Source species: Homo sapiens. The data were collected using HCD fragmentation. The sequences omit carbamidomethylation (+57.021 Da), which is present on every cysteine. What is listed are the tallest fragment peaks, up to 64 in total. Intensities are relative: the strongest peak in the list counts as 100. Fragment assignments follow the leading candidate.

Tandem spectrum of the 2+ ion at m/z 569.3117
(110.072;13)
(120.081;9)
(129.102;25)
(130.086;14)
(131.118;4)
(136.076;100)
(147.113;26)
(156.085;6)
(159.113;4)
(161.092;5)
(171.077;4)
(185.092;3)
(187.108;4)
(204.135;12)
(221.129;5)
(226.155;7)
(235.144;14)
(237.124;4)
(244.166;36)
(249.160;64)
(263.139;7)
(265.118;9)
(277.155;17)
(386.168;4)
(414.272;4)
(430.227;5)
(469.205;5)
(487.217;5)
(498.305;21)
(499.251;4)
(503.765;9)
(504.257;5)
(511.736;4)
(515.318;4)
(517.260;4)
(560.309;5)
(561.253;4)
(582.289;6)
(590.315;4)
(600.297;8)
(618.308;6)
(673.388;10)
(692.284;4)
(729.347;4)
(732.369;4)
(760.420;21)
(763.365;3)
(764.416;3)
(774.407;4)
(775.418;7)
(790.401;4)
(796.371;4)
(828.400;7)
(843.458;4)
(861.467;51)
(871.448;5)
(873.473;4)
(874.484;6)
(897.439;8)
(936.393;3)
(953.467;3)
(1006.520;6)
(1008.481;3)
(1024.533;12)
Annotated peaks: 147.113 y1 | 244.166 y2 | 414.272 y4 | 515.318 y5 | 673.388 y7 | 760.420 y8 | 861.467 y9 | 1024.533 y10 | 277.155 b2 | 129.102 y1-H2O | 130.086 y1-NH3 | 226.155 y2-H2O | 843.458 y9-H2O | 1006.520 y10-H2O | 503.765 y10-H2O^2 | 504.257 y10-NH3^2 | 763.365 b8-H2O | 249.160 a2 | 560.309 precursor-H2O^2 | 237.124 internal-YT-CO | 265.118 internal-YT | 136.076 imm. Y
Rank 1: IYTSGTTGLPK 0.70 or LYTSGTTGLPK 0.30